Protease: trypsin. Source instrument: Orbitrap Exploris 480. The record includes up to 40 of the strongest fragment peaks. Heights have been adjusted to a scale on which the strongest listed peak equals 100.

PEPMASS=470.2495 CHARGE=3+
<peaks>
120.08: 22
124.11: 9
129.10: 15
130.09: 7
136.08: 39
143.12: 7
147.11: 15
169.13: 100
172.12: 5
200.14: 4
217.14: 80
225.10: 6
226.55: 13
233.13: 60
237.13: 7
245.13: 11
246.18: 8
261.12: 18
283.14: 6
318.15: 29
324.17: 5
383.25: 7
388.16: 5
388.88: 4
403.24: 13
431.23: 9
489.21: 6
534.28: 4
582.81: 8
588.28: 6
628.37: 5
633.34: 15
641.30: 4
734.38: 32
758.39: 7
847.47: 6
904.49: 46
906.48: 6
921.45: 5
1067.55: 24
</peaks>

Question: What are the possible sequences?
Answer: IMPYGITYSHVK, 0.99

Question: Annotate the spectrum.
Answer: 129.10 y1-H2O | 130.09 y1-NH3 | 136.08 Y immonium | 147.11 y1 | 217.14 a2 | 225.10 SH internal | 233.13 PY-CO internal | 237.13 HV internal | 245.13 b2 | 246.18 y2 | 261.12 PY internal | 318.15 PYG internal | 324.17 SHV internal | 383.25 y3 | 388.16 YSH internal | 431.23 PYGI internal | 534.28 y9++ | 582.81 y10++ | 633.34 y5 | 734.38 y6 | 847.47 y7 | 904.49 y8 | 921.45 b8-H2O | 1067.55 y9